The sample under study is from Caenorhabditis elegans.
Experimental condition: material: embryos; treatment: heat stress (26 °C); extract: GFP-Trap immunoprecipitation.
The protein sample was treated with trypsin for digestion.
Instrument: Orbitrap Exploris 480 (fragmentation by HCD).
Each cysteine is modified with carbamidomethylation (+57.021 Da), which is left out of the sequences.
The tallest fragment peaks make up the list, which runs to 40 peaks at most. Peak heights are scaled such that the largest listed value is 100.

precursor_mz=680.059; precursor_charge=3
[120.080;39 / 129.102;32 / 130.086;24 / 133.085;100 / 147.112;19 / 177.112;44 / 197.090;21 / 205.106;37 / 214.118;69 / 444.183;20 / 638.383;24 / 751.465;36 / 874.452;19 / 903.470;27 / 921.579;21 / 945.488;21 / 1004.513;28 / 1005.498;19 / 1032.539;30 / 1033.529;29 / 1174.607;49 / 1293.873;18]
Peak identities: y_10 (1174.607), b_7 (751.465), y_1-H2O (129.102), y_8 (1004.513), y_7 (903.470), b_6 (638.383), y_1-NH3 (130.086), b_9 (921.579), y_1 (147.112)
Best candidate: KPVDVVLLGLTDYHEVIK
Certainty: strong
Modified residues: none; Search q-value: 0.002; Species: Caenorhabditis elegans; Neutral mass: 2037.155 Da; Order not shown by the fragments: K1-V6, D12-I17